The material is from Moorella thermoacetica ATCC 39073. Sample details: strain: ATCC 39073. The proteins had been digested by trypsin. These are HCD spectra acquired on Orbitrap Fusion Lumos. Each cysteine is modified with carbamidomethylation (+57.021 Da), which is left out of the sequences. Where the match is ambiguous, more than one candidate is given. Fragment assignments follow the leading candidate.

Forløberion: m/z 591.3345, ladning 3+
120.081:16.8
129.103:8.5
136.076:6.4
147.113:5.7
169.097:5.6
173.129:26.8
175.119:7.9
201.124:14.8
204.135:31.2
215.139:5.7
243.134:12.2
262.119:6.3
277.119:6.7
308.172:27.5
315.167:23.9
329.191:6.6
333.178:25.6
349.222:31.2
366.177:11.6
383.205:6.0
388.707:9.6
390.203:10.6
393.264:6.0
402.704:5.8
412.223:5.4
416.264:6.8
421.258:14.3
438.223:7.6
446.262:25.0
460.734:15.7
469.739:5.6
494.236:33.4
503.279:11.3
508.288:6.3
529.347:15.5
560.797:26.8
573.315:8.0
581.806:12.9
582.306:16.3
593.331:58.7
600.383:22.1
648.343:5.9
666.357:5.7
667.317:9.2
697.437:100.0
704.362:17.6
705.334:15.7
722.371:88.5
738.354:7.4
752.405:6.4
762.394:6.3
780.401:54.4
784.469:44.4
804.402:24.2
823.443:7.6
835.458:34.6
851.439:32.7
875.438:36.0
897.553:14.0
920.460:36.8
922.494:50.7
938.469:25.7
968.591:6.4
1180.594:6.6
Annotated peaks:
mz,ion
175.119,y1+ +R
416.264,y3+ +QL
529.347,y4+ +I
600.383,y5+ +A
697.437,y6+ +P
349.222,y6++
784.469,y7+ +S
897.553,y8+ +L
968.591,y9+ +A
366.177,b3+ +DLH
494.236,b4+ +Q
705.334,b7+ +PGG
804.402,b8+ +V
402.704,b8++
875.438,b9+ +A
438.223,b9++
201.124,a2+
Assignment: DLHQPGGVALSPAIQLR (0.99)
PTMs: none; Chemical formula: C78H130N24O23; Precursor mass error: +4.3 ppm; Backbone bonds with an ion: 11 of 16; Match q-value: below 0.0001
Probable co-eluting peptide: IGHISTGGGASLEFLEGK/3 at m/z 591.64, with y1+ 147.113, y2+ 204.135, b3+ 308.172, y3+ 333.178, b4+ 421.258, y4+ 446.262, b5+ 508.288, y5+ 593.331, b7+ 666.357, y6+ 722.371, b9+ 780.401, y7+ 835.458, b10+ 851.439, y8+ 922.494, b11+ 938.469, b13+ 1180.594